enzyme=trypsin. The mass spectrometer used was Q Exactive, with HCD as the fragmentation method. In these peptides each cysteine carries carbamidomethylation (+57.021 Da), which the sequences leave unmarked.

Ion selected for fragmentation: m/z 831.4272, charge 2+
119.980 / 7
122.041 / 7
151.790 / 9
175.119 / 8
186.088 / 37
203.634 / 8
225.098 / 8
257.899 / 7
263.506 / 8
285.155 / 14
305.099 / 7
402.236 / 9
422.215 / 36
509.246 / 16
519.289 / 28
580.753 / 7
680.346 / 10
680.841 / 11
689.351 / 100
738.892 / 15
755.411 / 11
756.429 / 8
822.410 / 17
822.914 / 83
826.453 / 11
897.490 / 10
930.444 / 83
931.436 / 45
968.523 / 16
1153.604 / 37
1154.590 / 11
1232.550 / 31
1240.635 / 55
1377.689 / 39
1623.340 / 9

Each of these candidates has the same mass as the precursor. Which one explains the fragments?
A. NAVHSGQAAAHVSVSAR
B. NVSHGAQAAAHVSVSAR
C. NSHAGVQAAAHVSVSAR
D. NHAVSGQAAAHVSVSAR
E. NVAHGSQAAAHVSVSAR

NAVHSGQAAAHVSVSAR, choice A.

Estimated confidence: 99%
Matched peaks:
175.12,y1
519.29,y5
755.41,y7
826.45,y8
897.49,y9
968.52,y10
1153.60,y12
1240.64,y13
1377.69,y14
689.35,y14 2+
738.89,y15 2+
186.09,b2
285.16,b3
422.22,b4
509.25,b5
680.35,y14-H2O 2+
680.84,y14-NH3 2+
822.41,prec-H2O 2+
822.91,prec-NH3 2+
225.10,internal HS